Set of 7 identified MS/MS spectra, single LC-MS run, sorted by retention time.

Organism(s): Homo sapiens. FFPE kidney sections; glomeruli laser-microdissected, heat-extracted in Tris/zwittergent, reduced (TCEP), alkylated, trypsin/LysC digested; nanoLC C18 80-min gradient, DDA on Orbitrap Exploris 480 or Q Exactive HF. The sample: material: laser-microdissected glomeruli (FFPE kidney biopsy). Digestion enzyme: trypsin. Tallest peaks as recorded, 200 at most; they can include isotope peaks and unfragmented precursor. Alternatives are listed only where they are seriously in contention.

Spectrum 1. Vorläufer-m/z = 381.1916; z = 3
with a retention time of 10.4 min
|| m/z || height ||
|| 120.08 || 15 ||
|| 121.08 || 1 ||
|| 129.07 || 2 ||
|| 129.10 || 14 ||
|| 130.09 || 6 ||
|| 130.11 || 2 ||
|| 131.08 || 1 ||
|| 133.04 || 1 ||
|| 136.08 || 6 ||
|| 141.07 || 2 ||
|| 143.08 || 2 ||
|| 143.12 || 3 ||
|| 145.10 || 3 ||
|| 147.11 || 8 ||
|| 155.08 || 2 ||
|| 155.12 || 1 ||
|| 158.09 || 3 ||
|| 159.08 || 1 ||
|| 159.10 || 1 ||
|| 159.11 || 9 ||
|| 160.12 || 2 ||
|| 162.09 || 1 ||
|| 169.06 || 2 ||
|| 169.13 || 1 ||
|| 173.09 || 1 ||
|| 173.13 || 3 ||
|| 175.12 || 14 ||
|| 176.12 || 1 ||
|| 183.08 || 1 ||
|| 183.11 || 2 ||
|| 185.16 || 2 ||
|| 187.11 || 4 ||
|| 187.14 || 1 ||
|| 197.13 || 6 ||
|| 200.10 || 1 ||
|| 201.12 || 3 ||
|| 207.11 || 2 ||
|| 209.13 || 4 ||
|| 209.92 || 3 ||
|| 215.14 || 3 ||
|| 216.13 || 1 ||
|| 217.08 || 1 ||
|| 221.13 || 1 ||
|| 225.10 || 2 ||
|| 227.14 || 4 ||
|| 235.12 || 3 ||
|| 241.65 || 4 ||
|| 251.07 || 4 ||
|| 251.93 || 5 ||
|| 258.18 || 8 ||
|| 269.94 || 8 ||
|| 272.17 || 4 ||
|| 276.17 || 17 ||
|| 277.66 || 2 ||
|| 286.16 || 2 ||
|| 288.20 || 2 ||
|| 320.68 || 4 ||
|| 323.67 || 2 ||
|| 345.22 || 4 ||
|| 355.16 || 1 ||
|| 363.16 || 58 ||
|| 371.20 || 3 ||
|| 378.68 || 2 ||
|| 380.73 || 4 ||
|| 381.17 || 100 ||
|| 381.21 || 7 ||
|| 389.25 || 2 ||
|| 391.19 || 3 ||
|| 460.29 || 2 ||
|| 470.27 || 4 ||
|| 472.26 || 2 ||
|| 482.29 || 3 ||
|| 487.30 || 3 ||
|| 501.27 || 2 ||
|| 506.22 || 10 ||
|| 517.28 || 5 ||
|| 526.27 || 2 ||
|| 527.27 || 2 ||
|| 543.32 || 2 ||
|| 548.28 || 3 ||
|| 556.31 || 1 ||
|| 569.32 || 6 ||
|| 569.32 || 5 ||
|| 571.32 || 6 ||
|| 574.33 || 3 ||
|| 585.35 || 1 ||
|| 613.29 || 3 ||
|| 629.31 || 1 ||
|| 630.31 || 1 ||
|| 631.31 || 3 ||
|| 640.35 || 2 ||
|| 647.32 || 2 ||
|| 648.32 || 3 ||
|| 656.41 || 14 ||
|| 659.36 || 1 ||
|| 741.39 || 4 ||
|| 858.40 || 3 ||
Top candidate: EGDVTASHGLR [fairly high]
Share of listed intensity explained: 11%; Bond coverage: 7 of 10; From protein: Protein furry homolog (FRY, Q5TBA9); Precursor neutral mass: 1140.553 Da
Matched peaks:
158.09  y(1)-NH3
159.08  a(2)
169.06  b(2)-H2O
175.12  y(1)
176.12  y(1) isotope
241.65  y(4)^2
288.20  y(2)
320.68  y(6)^2
345.22  y(3)
371.20  y(7)^2
482.29  y(4)
569.32  y(5)
640.35  y(6)
741.39  y(7)

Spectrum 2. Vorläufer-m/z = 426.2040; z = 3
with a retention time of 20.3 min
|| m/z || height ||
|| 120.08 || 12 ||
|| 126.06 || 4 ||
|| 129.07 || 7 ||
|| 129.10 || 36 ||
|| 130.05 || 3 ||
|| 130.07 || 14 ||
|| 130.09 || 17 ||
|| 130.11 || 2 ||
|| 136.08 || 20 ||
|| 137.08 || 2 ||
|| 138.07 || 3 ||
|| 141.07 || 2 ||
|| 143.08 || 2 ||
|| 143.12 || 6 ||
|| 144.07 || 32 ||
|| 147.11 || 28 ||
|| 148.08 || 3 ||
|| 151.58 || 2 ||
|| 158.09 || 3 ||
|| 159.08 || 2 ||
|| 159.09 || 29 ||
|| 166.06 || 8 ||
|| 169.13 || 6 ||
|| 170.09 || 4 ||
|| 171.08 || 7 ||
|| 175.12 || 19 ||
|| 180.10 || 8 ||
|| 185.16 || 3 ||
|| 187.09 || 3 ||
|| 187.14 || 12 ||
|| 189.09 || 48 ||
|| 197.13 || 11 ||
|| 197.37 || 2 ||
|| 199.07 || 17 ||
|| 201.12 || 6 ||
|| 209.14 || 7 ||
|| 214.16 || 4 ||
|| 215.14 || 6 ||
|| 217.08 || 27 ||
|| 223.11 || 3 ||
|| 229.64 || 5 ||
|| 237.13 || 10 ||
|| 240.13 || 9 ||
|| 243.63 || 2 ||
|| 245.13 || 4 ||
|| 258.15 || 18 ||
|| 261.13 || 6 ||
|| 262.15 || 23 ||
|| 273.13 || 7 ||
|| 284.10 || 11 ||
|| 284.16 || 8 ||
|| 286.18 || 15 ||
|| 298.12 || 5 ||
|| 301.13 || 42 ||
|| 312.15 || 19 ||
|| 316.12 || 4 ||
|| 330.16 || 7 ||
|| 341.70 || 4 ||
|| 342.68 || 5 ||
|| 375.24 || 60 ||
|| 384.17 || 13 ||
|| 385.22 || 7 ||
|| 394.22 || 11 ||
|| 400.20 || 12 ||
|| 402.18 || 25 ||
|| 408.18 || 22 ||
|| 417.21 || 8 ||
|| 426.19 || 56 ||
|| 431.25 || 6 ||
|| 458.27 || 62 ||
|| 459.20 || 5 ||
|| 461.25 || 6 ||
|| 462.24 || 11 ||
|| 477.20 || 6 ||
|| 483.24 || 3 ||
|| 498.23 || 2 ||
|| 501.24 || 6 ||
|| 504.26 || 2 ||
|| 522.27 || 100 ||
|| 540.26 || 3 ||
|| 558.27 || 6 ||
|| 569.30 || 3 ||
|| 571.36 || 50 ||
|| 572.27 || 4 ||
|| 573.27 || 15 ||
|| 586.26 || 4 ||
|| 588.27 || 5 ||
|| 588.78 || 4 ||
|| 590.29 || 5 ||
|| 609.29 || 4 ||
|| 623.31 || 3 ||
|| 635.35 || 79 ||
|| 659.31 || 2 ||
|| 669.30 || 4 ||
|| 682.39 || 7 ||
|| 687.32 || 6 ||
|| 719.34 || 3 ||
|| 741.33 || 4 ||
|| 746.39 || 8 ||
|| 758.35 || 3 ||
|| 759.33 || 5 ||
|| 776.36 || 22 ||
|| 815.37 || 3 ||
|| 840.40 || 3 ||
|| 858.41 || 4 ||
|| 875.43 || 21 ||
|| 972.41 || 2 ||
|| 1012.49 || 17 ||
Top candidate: AAAAAMAEQESAR [fairly high]
Share of listed intensity explained: 6%; Bond coverage: 5 of 12; From protein: Golgi to ER traffic protein 4 homolog (GET4, Q7L5D6); Precursor neutral mass: 1275.590 Da
Matched peaks:
143.08  b(2)
158.09  y(1)-NH3
175.12  y(1)
223.11  y(4)-NH3^2
462.24  y(4)
540.26  b(7)-H2O
558.27  b(7)
572.27  y(5)-H2O
573.27  y(5)-NH3
590.29  y(5)
669.30  b(8)-H2O
687.32  b(8)
719.34  y(6)
815.37  b(9)
Further peaks fit a co-eluting peptide: DTLM[Oxidation]ISR/2 at m/z 426.22, with b(2) 217.08, y(2) 262.15, b(3) 330.16, y(3) 375.24, b(4) 477.20, y(4) 522.27, y(5) 635.35

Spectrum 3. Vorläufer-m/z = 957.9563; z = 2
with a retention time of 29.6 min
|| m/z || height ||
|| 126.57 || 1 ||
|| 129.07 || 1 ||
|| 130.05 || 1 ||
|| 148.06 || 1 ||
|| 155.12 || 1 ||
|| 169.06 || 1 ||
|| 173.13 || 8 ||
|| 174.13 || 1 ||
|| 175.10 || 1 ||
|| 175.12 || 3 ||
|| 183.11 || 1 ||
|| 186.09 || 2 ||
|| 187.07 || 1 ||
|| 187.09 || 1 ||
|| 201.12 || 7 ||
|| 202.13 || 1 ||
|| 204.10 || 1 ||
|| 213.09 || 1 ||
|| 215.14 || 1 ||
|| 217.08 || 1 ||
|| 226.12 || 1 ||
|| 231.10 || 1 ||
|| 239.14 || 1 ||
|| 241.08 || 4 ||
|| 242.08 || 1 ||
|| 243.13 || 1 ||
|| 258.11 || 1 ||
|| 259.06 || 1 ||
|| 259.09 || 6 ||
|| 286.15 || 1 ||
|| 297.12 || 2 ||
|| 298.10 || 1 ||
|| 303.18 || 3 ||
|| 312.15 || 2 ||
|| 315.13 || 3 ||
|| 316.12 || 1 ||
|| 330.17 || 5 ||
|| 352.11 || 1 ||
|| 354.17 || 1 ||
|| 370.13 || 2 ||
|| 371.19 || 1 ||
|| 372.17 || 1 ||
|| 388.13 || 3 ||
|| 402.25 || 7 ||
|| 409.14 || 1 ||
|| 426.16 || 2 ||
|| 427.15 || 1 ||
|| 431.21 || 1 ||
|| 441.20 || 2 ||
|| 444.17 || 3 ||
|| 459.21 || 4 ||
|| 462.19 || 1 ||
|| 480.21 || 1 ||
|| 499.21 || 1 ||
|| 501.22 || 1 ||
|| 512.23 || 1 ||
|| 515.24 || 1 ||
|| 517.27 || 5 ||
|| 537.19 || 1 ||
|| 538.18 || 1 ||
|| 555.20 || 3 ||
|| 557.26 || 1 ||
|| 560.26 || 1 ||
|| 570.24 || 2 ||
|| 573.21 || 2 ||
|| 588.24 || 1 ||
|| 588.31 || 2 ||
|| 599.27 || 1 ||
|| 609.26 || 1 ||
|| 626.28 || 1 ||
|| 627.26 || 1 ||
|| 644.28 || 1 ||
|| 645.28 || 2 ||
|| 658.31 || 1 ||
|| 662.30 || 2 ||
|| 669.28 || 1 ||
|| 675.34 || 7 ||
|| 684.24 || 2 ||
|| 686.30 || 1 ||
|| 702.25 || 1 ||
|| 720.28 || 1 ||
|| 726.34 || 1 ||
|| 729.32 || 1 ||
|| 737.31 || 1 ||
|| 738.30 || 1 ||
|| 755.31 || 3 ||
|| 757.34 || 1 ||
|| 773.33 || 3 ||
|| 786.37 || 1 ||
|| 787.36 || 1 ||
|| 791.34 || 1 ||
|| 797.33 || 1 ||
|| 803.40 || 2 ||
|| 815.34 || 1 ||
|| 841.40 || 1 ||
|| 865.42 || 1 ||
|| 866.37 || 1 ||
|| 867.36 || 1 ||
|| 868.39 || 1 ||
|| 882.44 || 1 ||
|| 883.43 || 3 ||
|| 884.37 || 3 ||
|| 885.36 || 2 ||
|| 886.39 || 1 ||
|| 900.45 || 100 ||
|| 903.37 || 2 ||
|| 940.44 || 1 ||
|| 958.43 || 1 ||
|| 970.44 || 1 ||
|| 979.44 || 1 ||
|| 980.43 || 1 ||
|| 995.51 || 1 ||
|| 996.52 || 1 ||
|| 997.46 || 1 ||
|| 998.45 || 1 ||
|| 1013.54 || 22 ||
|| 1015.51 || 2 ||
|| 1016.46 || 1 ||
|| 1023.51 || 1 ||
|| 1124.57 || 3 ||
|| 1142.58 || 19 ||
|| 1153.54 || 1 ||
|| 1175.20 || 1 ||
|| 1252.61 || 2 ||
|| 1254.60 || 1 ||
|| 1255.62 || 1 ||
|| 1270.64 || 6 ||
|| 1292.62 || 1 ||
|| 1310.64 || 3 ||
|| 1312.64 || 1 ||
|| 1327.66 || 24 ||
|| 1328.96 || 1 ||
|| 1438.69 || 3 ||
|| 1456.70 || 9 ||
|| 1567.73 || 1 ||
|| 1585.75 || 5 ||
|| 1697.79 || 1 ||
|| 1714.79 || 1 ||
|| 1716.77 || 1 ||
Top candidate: SLEEEGQELPQSADVQR [high]
Share of listed intensity explained: 85%; Bond coverage: 15 of 16; From protein: Nestin (NES, P48681); Precursor neutral mass: 1913.898 Da
Matched peaks:
169.06  internal EG-H2O
173.13  a(2)
174.13  a(2) isotope
175.12  y(1)
183.11  b(2)-H2O
186.09  internal GQ
187.07  internal EG
187.09  internal GQ isotope
201.12  b(2)
202.13  b(2) isotope
215.14  internal LE-CO
226.12  internal PQ
231.10  internal EE-CO
241.08  internal EE-H2O
242.08  internal EE-H2O isotope
243.13  internal LE
258.11  internal QE
259.09  internal EE
286.15  y(2)-NH3
297.12  internal EGQ-H2O
303.18  y(2)
312.15  b(3)-H2O
315.13  internal EGQ
330.17  b(3)
354.17  internal LEE-H2O
370.13  internal EEE-H2O
371.19  internal QEL
372.17  internal LEE
388.13  internal EEE
402.25  y(3)
431.21  a(4)
441.20  b(4)-H2O
444.17  internal EEGQ
459.21  b(4)
499.21  internal PQSAD
501.22  internal LEEE
517.27  y(4)
570.24  b(5)-H2O
588.31  y(5)
627.26  b(6)-H2O
645.28  b(6)
658.31  y(6)-NH3
675.34  y(6)
755.31  b(7)-H2O
773.33  b(7)
786.37  y(7)-NH3
803.40  y(7)
882.44  y(8)-H2O
883.43  y(8)-NH3
884.37  b(8)-H2O
900.45  y(8)
996.52  y(9)-NH3
1013.54  y(9)
1124.57  y(10)-H2O
1142.58  y(10)
1270.64  y(11)
1310.64  y(12)-NH3
1327.66  y(12)
1438.69  y(13)-H2O
1456.70  y(13)
1567.73  y(14)-H2O
1585.75  y(14)
1714.79  y(15)

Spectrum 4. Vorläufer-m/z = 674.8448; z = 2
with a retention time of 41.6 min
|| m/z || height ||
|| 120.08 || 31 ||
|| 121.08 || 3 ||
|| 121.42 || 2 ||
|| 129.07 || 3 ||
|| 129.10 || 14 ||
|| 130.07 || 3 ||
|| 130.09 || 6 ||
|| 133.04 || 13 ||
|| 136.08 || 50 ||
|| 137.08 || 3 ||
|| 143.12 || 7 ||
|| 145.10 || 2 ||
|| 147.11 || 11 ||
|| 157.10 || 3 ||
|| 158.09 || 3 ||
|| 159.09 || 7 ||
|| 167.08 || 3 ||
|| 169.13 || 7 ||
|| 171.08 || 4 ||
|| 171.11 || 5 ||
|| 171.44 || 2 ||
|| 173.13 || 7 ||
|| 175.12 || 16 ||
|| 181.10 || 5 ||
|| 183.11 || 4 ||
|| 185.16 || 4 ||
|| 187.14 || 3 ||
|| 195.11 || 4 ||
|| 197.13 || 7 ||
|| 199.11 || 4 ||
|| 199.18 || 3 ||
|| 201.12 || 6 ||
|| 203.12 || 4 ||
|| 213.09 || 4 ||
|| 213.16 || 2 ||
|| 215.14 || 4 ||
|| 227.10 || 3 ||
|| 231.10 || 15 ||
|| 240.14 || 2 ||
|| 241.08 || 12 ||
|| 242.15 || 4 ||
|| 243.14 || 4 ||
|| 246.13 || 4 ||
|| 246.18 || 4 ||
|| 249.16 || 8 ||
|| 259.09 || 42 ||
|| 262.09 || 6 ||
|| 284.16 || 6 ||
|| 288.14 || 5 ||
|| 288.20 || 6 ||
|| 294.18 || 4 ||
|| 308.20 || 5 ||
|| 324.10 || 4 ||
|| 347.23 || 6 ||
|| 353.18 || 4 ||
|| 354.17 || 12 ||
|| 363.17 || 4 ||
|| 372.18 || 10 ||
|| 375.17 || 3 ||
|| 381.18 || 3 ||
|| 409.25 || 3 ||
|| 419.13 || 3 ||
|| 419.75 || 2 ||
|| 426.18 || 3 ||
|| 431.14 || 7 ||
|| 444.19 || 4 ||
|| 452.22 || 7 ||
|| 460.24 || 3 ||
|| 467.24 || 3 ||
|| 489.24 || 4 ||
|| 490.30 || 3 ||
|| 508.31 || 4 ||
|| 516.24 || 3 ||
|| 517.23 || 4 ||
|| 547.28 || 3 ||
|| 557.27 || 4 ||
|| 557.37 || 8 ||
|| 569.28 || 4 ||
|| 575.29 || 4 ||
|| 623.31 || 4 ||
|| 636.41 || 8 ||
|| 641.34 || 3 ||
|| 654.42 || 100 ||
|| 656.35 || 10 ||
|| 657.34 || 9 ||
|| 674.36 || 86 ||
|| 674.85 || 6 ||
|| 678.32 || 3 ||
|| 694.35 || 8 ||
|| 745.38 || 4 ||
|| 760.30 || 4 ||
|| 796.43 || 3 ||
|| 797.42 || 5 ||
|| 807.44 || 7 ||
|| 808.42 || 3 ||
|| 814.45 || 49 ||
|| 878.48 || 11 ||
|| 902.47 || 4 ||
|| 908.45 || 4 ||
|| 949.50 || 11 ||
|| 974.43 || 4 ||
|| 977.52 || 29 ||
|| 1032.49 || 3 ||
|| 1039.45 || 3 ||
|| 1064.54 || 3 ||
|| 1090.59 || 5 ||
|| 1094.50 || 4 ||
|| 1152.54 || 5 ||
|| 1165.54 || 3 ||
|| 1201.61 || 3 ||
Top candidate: EELYC[Carbamidomethyl]PPITVK [high]
Share of listed intensity explained: 51%; Bond coverage: 8 of 10; From protein: Dysferlin (DYSF, O75923); Precursor neutral mass: 1347.675 Da
Matched peaks:
129.10  y(1)-H2O
130.09  y(1)-NH3
133.04  Imm-C(cam)
136.08  Imm-Y
137.08  Imm-Y isotope
147.11  y(1)
173.13  internal TV-CO
183.11  internal TV-H2O
187.14  internal IT-CO
195.11  internal PP
197.13  internal IT-H2O
201.12  internal TV
215.14  internal IT
231.10  a(2)
241.08  b(2)-H2O
243.14  internal EL
246.18  y(2)
259.09  b(2)
308.20  internal PPI
324.10  internal YC[Carbamidomethyl]
347.23  y(3)
354.17  b(3)-H2O
372.18  b(3)
409.25  internal PPIT
508.31  internal PPITV
517.23  b(4)-H2O
557.37  y(5)
636.41  y(6)-H2O
654.42  y(6)
674.85  p^2
797.42  y(7)-NH3
814.45  y(7)
977.52  y(8)
1090.59  y(9)
1201.61  y(10)-H2O

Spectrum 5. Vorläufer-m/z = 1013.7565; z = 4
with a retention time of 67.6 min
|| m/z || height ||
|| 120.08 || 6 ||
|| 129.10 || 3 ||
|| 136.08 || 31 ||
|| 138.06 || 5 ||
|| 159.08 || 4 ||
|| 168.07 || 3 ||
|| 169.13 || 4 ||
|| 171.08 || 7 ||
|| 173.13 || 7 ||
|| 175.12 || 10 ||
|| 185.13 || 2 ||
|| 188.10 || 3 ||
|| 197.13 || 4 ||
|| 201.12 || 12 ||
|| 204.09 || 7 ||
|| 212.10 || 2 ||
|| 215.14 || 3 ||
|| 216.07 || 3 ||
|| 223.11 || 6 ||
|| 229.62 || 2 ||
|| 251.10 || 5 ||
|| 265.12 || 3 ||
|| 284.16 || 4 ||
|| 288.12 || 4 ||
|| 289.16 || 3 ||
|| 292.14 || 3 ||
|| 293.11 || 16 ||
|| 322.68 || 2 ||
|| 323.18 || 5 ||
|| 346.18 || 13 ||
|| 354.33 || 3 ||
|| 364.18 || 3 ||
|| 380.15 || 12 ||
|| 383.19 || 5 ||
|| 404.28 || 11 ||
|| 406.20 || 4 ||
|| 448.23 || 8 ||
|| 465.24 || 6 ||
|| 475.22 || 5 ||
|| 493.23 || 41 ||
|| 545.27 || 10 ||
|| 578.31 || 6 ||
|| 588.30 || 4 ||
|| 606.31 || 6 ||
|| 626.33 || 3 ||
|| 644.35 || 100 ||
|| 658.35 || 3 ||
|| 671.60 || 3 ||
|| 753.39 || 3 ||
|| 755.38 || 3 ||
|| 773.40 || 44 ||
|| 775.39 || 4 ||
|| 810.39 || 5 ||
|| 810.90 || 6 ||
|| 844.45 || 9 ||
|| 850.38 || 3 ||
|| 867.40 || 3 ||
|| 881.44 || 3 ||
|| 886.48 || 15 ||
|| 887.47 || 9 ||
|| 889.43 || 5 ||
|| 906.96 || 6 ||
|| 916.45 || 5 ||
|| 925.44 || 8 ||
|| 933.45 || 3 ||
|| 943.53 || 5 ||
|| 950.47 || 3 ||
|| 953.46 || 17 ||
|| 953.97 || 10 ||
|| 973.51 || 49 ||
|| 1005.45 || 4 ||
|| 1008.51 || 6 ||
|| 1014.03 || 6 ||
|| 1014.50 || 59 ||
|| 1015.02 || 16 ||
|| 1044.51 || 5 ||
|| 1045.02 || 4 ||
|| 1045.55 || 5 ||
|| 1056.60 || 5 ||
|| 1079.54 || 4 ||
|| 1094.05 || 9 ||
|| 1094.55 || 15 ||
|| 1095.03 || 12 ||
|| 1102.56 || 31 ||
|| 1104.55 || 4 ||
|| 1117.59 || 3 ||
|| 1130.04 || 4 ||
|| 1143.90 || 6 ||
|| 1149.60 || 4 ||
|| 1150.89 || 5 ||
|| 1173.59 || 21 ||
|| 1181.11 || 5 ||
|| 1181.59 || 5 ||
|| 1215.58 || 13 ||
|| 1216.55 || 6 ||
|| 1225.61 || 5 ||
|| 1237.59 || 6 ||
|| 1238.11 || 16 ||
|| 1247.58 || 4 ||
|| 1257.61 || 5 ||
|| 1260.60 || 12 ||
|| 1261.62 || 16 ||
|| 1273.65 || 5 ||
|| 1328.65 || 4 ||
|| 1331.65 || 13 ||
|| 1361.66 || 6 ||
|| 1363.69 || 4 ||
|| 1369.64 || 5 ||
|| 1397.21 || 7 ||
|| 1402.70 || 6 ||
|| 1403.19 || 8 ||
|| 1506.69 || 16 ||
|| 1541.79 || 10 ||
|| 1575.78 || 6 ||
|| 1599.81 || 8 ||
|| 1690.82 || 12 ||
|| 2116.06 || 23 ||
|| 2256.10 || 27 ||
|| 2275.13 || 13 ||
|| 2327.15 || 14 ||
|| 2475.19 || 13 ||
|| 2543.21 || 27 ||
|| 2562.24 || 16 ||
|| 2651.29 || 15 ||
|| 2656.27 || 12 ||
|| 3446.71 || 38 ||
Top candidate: LSYEIPTEEGGDRYPLPGHLASAGPLASAESLEPVSWR [fairly high]
Share of listed intensity explained: 44%; Bond coverage: 15 of 37; From protein: Tensin-2 (TNS2, Q63HR2); Precursor neutral mass: 4050.997 Da
Matched peaks:
136.08  Imm-Y
159.08  internal AS
169.13  internal PV-CO
173.13  a(2)
175.12  y(1)
185.13  internal LA
197.13  internal PV
201.12  b(2)
223.11  internal SY-CO
251.10  internal SY
265.12  internal YE-CO
284.16  internal PVS
288.12  internal SAE
292.14  internal PGH
293.11  internal YE
322.68  y(5)^2
346.18  b(3)-H2O
364.18  b(3)
380.15  internal SYE
406.20  internal YEI
448.23  y(3)
465.24  a(4)
475.22  b(4)-H2O
493.23  b(4)
588.30  b(5)-H2O
606.31  b(5)
626.33  y(5)-H2O
644.35  y(5)
755.38  y(6)-H2O
773.40  y(6)
886.48  y(7)
933.45  b(8)
950.47  b(17)-H2O^2
973.51  y(8)
1102.56  y(9)
1104.55  b(20)-NH3^2
1173.59  y(10)
1331.65  y(12)
1541.79  y(14)
3446.71  y(33)

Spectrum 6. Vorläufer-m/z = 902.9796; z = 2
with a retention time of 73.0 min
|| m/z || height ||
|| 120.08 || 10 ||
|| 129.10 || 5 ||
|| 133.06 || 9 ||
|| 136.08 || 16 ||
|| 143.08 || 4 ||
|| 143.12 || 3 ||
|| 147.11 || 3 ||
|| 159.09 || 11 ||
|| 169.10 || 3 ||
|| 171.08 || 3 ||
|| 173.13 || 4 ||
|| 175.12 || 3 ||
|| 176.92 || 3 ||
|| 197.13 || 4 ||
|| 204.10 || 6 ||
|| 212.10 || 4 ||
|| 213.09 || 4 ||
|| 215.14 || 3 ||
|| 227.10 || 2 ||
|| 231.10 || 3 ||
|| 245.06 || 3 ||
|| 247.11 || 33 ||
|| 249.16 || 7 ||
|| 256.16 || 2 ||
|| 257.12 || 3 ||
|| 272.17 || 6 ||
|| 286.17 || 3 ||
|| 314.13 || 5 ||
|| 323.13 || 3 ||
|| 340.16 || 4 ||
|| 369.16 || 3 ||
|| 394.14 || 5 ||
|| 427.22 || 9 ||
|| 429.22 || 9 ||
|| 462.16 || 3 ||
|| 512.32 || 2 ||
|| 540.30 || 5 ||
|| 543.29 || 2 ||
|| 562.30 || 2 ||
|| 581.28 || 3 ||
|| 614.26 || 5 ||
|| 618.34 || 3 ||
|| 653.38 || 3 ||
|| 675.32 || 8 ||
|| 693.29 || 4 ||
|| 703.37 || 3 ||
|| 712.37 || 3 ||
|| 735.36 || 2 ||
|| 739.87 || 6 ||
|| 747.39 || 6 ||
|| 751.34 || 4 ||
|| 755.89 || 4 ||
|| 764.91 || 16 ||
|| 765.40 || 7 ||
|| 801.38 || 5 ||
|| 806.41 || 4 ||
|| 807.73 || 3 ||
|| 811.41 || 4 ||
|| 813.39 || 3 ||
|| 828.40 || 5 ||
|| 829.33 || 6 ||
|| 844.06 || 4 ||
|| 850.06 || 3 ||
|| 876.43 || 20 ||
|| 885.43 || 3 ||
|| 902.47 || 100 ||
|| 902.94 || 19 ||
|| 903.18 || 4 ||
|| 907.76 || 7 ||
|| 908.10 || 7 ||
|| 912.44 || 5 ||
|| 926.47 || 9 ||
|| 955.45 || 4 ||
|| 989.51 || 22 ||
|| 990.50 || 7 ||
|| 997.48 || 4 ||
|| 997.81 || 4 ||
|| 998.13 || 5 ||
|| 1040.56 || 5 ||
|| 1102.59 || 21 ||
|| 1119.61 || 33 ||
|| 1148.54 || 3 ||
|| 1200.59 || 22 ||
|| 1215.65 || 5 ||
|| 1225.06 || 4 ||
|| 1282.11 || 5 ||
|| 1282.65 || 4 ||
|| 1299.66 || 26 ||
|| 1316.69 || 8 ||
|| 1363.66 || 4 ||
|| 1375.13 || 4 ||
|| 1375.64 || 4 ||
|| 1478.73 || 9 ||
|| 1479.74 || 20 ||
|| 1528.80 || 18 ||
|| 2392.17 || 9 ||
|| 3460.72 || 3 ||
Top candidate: YLPDTLLLEEC[Carbamidomethyl]GLLR [high]
Share of listed intensity explained: 21%; Bond coverage: 7 of 14; From protein: Catechol O-methyltransferase (COMT, P21964); Precursor neutral mass: 1803.945 Da
Matched peaks:
136.08  Imm-Y
175.12  y(1)
249.16  a(2)
314.13  internal PDT
540.30  internal PDTLL
543.29  y(9)-NH3^2
618.34  y(5)
703.37  b(6)
747.39  y(6)
755.89  y(13)-H2O^2
764.91  y(13)^2
876.43  y(7)
989.51  y(8)
1040.56  b(9)-H2O
1102.59  y(9)
1528.80  y(13)

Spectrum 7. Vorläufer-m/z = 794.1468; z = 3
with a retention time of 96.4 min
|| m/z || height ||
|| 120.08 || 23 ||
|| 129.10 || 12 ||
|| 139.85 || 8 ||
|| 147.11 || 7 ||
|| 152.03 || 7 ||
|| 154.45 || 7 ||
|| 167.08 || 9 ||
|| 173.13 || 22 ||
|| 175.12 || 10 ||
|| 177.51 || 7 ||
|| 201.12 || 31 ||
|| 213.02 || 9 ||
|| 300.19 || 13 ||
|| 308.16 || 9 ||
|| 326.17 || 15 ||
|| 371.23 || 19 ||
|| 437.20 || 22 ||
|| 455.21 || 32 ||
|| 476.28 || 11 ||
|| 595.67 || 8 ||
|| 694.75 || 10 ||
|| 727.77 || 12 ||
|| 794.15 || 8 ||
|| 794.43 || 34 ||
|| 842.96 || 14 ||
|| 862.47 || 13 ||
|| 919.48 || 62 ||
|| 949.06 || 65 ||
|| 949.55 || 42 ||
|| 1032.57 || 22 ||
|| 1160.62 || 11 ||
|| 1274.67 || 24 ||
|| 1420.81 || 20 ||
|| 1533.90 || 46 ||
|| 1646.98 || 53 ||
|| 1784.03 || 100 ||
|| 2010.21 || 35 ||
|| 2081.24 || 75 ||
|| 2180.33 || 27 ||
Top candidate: SLVAILHLLVALSQYFRAPIR [fairly high]
Share of listed intensity explained: 57%; Bond coverage: 9 of 20; From protein: Alpha-parvin (PARVA, Q9NVD7); Precursor neutral mass: 2379.419 Da
Matched peaks:
120.08  Imm-F
173.13  a(2)
175.12  y(1)
201.12  b(2)
300.19  b(3)
371.23  b(4)
794.15  p^3
949.06  y(16)^2
1420.81  y(12)
1533.90  y(13)
1646.98  y(14)
1784.03  y(15)
2010.21  y(17)
2081.24  y(18)
2180.33  y(19)